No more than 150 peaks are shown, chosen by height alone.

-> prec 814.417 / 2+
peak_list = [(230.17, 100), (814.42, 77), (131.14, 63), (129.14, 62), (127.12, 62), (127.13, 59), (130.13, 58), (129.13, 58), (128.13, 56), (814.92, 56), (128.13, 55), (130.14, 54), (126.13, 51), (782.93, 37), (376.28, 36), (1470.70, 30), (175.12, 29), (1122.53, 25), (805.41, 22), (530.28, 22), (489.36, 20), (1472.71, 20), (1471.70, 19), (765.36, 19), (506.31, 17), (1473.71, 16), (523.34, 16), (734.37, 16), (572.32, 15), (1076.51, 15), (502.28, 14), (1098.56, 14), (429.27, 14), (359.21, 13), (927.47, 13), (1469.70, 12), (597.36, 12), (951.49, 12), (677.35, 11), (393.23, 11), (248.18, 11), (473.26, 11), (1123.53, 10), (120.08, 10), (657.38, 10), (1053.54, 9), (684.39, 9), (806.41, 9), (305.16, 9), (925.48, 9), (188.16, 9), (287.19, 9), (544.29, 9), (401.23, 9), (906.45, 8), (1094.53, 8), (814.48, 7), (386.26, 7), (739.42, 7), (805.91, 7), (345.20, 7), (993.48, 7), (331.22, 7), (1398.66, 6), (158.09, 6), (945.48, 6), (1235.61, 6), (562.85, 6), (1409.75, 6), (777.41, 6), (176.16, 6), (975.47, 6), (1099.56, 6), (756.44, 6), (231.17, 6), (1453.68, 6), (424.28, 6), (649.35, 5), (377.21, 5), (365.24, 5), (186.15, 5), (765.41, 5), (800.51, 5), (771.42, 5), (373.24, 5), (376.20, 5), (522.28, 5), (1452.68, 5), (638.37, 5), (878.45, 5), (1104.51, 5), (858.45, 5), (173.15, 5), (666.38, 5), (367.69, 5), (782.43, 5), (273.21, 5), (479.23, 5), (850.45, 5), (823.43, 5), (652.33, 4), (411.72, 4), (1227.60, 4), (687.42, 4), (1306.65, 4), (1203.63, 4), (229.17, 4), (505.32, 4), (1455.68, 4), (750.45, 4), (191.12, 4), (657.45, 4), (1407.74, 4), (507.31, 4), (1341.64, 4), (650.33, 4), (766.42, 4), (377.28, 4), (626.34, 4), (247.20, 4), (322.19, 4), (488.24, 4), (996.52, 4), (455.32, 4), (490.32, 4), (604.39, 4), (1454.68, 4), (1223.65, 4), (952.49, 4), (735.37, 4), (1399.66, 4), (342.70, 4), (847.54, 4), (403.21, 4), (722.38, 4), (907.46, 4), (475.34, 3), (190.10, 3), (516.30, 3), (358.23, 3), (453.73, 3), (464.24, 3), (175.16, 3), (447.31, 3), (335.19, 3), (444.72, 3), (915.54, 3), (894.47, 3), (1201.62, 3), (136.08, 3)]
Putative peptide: [+229.1629]-GNEFGATSEIAFR
Est. probability: 0.99
Next best: none
Modified residues: a TMT 6/10/11-plex tag on the N-terminus | Chemical formula: C69[13C]4H111N18[15N]O23 | Explained intensity: 62% | Bond coverage: 12 of 12
Annotation: 230.17 [whole tag] | 814.42 [parent²⁺] | 131.14 [reporter ion] | 129.14 [reporter ion] | 127.12 [reporter ion] | 127.13 [reporter ion] | 130.13 [reporter ion] | 129.13 [reporter ion] | 128.13 [reporter ion] | 814.92 [parent²⁺ 13C] | 128.13 [reporter ion] | 130.14 [reporter ion] | 126.13 [reporter ion] | 175.12 [y1] | 1122.53 [b9] | 805.41 [b6] | 530.28 [b3] | 506.31 [y4] | 734.37 [b5] | 502.28 [a3] | 1098.56 [y10] | 951.49 [y9] | 677.35 [b4] | 1123.53 [b9 13C] | 120.08 [immonium F] | 806.41 [b6 13C] | 305.16 [y2-NH3] | 287.19 [b1] | 401.23 [b2] | 906.45 [b7] | 1094.53 [a9] | 993.48 [b8] | 158.09 [y1-NH3] | 1235.61 [b10] | 777.41 [a6] | 975.47 [b8-H2O] | 1099.56 [y10 13C] | 231.17 [whole tag 13C] | 649.35 [a4] | 373.24 [a2] | 376.20 [y3-NH3] | 1104.51 [b9-H2O] | 823.43 [y7] | 1227.60 [y11] | 1306.65 [b11] | 507.31 [y4 13C] | 1341.64 [y12] | 322.19 [y2] | 952.49 [y9 13C] | 735.37 [b5 13C] | 722.38 [y6] | 907.46 [b7 13C] | 894.47 [y8]

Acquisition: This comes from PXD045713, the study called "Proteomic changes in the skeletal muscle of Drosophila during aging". Organism(s): Drosophila melanogaster. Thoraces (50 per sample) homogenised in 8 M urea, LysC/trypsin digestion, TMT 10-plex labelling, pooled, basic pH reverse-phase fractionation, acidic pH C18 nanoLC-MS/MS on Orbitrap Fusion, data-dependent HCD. Recorded for this sample: run type: fraction series; strain: w1118; material: thorax (skeletal muscle), male; mixed conditions: age 1 week and 8 weeks; fraction: 11. Protease: trypsin. Instrument = Orbitrap Fusion; fragmentation = HCD.